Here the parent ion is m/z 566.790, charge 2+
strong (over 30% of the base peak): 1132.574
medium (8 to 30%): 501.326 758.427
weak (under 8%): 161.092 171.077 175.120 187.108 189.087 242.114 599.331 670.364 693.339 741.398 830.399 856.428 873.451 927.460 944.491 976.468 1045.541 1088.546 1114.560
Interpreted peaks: 175.12 = y1 +R, 501.33 = y4 +LRG, 758.43 = y7 +AAD, 873.45 = y8 +D, 944.49 = y9 +A, 1045.54 = y10 +T, 189.09 = b2 +ST, 599.33 = y5-NH3, 670.36 = y6-NH3, 741.40 = y7-NH3, 856.43 = y8-NH3, 927.46 = y9-NH3, 171.08 = b2-H2O, 242.11 = b3-H2O, 161.09 = a2, 1132.57 = parent
Possible peptides:
1. STADAADLRGR (almost certain)
PTMs: none | Monoisotopic mass: 1131.5632 Da | Bonds covered: 6 of 10 | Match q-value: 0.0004 | Measured neutral mass: 1131.565 Da | Order not shown by the fragments: A5-D7, L8-G10

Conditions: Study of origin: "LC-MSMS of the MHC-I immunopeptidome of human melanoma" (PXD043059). Origin (species): Homo sapiens. Sample conditions: extract: MHC class I immunoprecipitated peptides. The peptides were measured without protease digestion. The mass spectrometer was orbitrap.